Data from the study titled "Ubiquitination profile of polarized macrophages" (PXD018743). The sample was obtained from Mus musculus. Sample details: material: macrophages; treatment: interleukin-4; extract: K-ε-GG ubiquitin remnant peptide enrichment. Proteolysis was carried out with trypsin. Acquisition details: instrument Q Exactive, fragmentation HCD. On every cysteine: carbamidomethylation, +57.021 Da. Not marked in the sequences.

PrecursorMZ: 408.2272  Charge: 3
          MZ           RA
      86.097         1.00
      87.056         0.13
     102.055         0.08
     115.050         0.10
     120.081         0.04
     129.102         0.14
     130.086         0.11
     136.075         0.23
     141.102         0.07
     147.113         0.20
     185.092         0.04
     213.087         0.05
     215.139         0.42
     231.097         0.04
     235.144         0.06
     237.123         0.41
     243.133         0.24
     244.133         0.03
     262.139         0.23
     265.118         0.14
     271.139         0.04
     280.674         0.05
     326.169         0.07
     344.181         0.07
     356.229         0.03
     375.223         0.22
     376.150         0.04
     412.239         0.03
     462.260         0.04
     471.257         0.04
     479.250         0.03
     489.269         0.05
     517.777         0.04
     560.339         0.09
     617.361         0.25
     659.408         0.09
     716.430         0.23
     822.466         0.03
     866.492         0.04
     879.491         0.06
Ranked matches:
  LETYVK(gg)LDK, very high, 99%
PTMs: a diglycine remnant of ubiquitin on K6
Formula: C55H91N13O18
Precursor mass error: -0.6 ppm
Matched intensity: 80%
Bond coverage: 7 of 8
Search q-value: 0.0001
Protein: Cyclin-dependent kinase 18 (Cdk18, Q04899)
Protein positions: 118-126
Species: Mus musculus
Fragment ions: 86.097 -> imm. L/I, 215.139 -> a2, 237.123 -> int. TY-CO, 617.361 -> y4, 243.133 -> b2, 262.139 -> y2, 716.430 -> y5, 136.075 -> imm. Y, 375.223 -> y3, 147.113 -> y1, 129.102 -> y1-H2O, 265.118 -> int. TY, 130.086 -> y1-NH3, 102.055 -> imm. E, 344.181 -> b3, 326.169 -> b3-H2O, 879.491 -> y6, 213.087 -> int. ET-H2O, 231.097 -> int. ET, 471.257 -> int. K(gg)LD, 356.229 -> int. K(gg)L